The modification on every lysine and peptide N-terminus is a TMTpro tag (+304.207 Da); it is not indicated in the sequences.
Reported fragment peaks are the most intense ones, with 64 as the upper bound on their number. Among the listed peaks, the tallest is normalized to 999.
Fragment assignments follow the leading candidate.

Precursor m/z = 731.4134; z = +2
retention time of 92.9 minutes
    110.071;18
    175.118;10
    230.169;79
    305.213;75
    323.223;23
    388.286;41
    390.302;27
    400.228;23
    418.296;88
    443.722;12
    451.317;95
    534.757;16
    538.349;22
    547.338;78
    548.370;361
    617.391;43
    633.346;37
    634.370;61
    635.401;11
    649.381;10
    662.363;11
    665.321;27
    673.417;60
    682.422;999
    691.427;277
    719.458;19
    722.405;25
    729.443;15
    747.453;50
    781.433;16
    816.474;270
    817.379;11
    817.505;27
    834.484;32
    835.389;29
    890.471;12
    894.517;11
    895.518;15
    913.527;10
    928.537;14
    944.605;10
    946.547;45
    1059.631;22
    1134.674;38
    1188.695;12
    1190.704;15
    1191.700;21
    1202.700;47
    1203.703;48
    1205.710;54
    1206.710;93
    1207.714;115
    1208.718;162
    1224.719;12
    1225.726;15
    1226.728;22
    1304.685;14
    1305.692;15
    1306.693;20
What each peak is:
mz,ion
451.317,y1+
548.370,y2+
418.296,b1+
547.338,b2+
634.370,b3+
747.453,b4+
617.391,y3-H3PO4+
817.505,y5-H3PO4+
946.547,y6-H3PO4+
729.443,b4-H2O+
816.474,b5-H3PO4+
913.527,b6-H3PO4+
390.302,a1+
719.458,a4+
682.422,prec-H3PO4++
722.405,prec-H2O++
305.213,cleaved tag
Interpretation: LESLS[Phospho]PK
Confidence: very strong, 98%
Modifications: phosphorylation on S5; Mass error: -1.0 ppm; Cleavages seen: 6 of 6; Neutral mass: 1460.812 Da

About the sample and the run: Sample details: fraction: 5. The protease used was trypsin. For these spectra the fragmentation method was HCD.